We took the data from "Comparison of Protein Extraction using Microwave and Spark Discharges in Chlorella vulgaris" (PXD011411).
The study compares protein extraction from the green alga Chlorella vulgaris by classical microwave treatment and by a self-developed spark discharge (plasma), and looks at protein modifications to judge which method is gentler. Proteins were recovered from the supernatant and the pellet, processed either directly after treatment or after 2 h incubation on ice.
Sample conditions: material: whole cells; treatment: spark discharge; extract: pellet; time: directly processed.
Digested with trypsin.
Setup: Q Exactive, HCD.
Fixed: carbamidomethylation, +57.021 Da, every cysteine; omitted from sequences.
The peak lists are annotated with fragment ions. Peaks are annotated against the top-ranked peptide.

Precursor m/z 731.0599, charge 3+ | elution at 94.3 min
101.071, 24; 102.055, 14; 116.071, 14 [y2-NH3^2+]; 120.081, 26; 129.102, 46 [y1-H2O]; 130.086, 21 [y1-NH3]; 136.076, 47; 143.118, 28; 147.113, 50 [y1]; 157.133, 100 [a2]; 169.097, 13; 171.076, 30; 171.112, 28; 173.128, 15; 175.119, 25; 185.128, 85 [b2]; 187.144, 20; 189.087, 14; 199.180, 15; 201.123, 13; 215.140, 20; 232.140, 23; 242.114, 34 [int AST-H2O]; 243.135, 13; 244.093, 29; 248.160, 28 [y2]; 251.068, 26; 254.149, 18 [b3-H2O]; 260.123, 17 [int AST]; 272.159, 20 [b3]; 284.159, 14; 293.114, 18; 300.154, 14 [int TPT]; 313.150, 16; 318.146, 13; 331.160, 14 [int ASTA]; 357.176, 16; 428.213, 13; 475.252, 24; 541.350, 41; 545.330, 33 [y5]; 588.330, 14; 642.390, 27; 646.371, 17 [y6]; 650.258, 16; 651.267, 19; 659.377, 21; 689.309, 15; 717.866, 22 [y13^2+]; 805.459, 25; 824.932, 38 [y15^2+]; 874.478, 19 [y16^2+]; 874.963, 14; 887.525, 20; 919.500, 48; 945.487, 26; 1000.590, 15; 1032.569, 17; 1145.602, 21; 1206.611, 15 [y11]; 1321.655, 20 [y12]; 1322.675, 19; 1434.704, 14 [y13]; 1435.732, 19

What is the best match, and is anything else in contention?
IASTAVTLLDDTTDKTPTVTK
Est. probability: 0.99

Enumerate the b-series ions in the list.
b2 and b3.

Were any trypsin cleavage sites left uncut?
1 skipped, after K15.